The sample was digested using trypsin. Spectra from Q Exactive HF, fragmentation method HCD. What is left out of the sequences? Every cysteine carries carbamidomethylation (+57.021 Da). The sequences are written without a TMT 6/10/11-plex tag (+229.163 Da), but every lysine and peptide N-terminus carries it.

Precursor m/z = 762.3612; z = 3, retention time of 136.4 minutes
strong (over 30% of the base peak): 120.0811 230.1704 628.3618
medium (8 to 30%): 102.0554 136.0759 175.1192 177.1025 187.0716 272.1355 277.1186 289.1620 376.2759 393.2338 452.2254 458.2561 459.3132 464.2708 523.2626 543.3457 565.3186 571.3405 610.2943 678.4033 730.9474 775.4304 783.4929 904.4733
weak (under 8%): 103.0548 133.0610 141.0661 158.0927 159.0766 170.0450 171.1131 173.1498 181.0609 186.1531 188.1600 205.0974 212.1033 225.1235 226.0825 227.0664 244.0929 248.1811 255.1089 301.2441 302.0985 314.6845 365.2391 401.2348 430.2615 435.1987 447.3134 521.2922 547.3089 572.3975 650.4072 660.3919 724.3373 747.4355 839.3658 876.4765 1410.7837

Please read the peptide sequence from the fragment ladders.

Precursor neutral mass is 2284.062 Da (m/z 762.3612, charge state 3+).

y series, C-terminal residue first, counted from water plus a proton (19.018):
y1 175.1192: +156.1014 = R
y2 289.1620: +114.0428 = N
y3 452.2254: +163.0634 = Y
y4 523.2626: +71.0372 = A
y5 610.2943: +87.0317 = S
y6 724.3373: +114.0430 = N
y7 839.3658: +115.0285 = D
Beyond the last y ion, up to the whole peptide (MH+): 1445.70 = a stretch that the mass alone does not identify

b ladder, starting at 1.007 for a proton, read from the N-terminus:
b? 401.2348: +400.2275 = a gap, perhaps G + N, after taking off the terminal +229.16
b? 458.2561: +57.0213 = G
b? 571.3405: +113.0844 = L/I
b? 628.3618: +57.0213 = G
b? 775.4304: +147.0686 = F
b? 904.4733: +129.0429 = E

Given the precursor mass, the b ion at 904.4733 and the y ion at 839.3658 break bonds that are 542.24 apart: a stretch that the mass alone does not identify

Putting the steps together: [400.2275 Da]GLGFE[542.24 Da]DNSAYNR. This is not a full sequence. Read L as L or I.

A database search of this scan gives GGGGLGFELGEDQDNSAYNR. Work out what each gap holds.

[+229.1629]-GGG weighs 400.227, for the gap of 400.2275.
LGEDQ weighs 542.234, for the gap of 542.24.
Total: 2284.056 Da calculated, 2284.062 Da from the precursor.

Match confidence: 0.99
Assignments:
- 175.1192: y1
- 289.1620: y2
- 452.2254: y3
- 523.2626: y4
- 610.2943: y5
- 724.3373: y6
- 839.3658: y7
- 401.2348: b3
- 458.2561: b4
- 571.3405: b5
- 628.3618: b6
- 775.4304: b7
- 904.4733: b8
- 158.0927: y1-17
- 272.1355: y2-17
- 435.1987: y3-17
- 430.2615: a4
- 543.3457: a5
- 747.4355: a7
- 876.4765: a8
- 141.0661: SA-18 internal
- 159.0766: SA internal
- 171.1131: GL internal
- 177.1025: GF-28 internal
- 187.0716: GE internal
- 205.0974: GF internal
- 244.0929: DQ internal
- 277.1186: FE internal
- 302.0985: GED internal
- 102.0554: Imm-E
- 120.0811: Imm-F
- 136.0759: Imm-Y
- 230.1704: tag ion